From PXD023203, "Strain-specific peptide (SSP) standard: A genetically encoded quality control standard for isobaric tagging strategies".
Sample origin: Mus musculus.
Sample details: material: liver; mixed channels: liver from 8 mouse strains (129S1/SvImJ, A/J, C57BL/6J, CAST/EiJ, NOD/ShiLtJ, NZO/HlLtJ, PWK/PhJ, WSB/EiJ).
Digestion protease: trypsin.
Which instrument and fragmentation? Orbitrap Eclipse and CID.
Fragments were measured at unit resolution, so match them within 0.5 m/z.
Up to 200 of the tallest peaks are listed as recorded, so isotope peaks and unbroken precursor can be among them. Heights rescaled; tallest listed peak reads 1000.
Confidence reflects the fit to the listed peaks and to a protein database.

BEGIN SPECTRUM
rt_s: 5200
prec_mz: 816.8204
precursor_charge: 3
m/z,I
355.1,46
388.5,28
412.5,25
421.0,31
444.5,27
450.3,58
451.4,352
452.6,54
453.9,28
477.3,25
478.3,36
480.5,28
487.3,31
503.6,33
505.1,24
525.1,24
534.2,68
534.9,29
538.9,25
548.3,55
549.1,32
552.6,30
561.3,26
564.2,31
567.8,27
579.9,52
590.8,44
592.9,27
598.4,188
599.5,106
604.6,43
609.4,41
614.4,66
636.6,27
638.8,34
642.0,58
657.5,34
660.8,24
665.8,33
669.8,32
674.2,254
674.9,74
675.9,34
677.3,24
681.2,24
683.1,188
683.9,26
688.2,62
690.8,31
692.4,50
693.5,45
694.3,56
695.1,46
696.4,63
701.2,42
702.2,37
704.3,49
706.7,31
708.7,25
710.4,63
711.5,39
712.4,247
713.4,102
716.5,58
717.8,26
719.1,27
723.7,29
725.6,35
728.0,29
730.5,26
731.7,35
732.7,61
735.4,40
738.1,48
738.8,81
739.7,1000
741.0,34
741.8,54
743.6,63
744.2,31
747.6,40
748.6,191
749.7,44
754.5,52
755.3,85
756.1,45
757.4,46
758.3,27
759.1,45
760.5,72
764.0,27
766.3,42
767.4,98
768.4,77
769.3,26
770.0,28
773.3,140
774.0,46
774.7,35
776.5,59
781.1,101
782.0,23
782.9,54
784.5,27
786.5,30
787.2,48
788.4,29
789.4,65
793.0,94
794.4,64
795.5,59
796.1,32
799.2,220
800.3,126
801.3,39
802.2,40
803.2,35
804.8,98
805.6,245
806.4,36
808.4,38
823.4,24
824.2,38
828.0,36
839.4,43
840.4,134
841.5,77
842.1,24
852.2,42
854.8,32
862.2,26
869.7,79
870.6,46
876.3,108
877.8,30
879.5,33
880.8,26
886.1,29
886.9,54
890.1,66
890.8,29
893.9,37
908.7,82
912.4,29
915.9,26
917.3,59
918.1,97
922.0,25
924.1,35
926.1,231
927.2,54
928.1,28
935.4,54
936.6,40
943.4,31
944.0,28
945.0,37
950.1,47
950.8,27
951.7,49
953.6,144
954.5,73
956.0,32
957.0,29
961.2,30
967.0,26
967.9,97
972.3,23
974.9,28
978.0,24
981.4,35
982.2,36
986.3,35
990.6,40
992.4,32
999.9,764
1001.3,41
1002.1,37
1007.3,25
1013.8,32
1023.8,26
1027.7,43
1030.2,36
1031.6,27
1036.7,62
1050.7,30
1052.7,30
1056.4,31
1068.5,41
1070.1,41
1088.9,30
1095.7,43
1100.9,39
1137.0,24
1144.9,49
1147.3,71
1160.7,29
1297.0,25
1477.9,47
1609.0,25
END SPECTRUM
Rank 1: [+304.2071]-M[+15.9949]ELFLILTTILQNFK[+304.2071]
Estimated probability: 99%
Mods: a TMTpro tag on the N-terminus, oxidation on M1 and a TMTpro tag on K15; Elemental formula: C103[13C]14H192N20[15N]4O29S; Explained intensity: 30%; Bond coverage: 5 of 14; Measured neutral mass: 2447.439 Da
Identified fragments:
ion	m/z
y1	451.4
y2	598.4
b9-H2O 2+ or y9-NH3 2+	683.1
y3	712.4
y3 13C	713.4
b10-H2O 2+	739.7
b10 2+	748.6
y11 2+ or b11 2+	804.8
y4	840.4
b13 2+	926.1
y5	953.6
b14 2+	999.9
b11	1609.0